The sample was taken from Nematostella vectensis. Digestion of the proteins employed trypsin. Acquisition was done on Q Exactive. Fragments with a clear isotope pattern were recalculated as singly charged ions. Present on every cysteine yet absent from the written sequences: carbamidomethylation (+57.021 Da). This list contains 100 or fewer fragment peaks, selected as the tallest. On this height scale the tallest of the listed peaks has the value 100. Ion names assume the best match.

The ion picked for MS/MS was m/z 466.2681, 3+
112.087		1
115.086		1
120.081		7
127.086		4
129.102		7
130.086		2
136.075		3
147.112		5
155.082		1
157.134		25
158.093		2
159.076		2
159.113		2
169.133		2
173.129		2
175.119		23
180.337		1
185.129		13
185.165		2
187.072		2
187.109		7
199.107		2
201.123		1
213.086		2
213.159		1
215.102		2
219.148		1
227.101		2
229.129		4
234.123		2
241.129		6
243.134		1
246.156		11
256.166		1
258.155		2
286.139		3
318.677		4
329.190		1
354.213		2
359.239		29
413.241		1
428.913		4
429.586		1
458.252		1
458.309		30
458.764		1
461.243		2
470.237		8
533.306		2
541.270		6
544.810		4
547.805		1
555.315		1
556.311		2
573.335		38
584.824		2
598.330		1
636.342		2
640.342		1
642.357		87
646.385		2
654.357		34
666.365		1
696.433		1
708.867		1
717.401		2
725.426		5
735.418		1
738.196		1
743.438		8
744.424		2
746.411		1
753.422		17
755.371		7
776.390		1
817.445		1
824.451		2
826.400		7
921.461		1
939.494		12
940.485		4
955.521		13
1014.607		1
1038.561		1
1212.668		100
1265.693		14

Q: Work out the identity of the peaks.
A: Imm-R-17 (112.087), a2 (157.134), y1-17 (158.093), internal AD-28 (159.076), y1 (175.119), b2 (185.129), internal VI-28 (185.165), internal AD (187.072), internal DV-28 (187.109), internal PD (213.086), internal VI (213.159), internal DV (215.102), y2-17 (229.129), y2 (246.156), internal TR (258.155), internal DVA (286.139), b6-18^2 (318.677), y3 (359.239), y4 (458.309), b9-18^2 (461.243), internal TRPD (470.237), y10-17^2 (547.805), y10^2 (556.311), y5 (573.335), y11-17^2 (598.330), b6-18 (636.342), y12^2 (642.357), b6 (654.357), y7-18 (725.426), b7-18 (735.418), y7 (743.438), b7 (753.422), b9 (939.494), y9 (955.521), b10 (1038.561), y11 (1212.668), y12-18 (1265.693)

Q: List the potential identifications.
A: LATRPDVADVIAR - near certain

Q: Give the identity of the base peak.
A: You are looking at y11 at m/z 1212.668, which corresponds to the last 11 residues (TRPDVADVIAR), charge 1+.

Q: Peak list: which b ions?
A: b2, b6, b7, b9 and b10.

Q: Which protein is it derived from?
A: DNA replication licensing factor MCM5 (NEMVEDRAFT_v1g238608, A7RIT1), residues 321 to 333.

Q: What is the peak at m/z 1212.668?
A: What appears at m/z 1212.668 is y11, namely the last 11 residues (TRPDVADVIAR), charge 1+.